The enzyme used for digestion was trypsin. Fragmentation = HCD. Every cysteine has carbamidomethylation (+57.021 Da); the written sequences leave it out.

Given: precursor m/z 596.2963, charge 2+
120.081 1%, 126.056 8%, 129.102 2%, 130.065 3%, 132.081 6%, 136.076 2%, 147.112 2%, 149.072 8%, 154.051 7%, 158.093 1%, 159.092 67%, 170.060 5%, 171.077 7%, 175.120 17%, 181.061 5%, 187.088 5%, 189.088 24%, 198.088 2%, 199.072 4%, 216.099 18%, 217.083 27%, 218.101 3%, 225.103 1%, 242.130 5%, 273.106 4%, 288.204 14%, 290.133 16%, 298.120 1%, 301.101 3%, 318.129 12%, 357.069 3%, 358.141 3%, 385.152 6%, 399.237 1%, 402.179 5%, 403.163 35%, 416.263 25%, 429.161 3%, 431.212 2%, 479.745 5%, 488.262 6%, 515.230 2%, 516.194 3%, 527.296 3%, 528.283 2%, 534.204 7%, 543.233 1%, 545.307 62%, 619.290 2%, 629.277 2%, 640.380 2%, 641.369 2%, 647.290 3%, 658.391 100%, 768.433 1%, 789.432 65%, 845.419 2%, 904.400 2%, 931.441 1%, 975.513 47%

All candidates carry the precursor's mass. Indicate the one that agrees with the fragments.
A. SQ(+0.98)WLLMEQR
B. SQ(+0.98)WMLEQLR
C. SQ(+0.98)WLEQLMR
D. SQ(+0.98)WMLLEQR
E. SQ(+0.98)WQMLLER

Option B. Count of matched b and y ions: 6 for A, 13 for B, 6 for C, 10 for D and 6 for E.

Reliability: very strong, 99%
Peak labels:
158.093,y1-NH3+
159.092,imm. W
175.120,y1+
189.088,a2+
199.072,b2-H2O+
217.083,b2+
288.204,y2+
290.133,internal WM-CO
318.129,internal WM
385.152,b3-H2O+
399.237,y3-NH3+
403.163,b3+
416.263,y3+
431.212,internal WML
479.745,y7-NH3++
488.262,y7++
516.194,b4-H2O+
527.296,y4-H2O+
528.283,y4-NH3+
534.204,b4+
545.307,y4+
619.290,a5+
629.277,b5-H2O+
640.380,y5-H2O+
641.369,y5-NH3+
647.290,b5+
658.391,y5+
789.432,y6+
904.400,b7+
975.513,y7+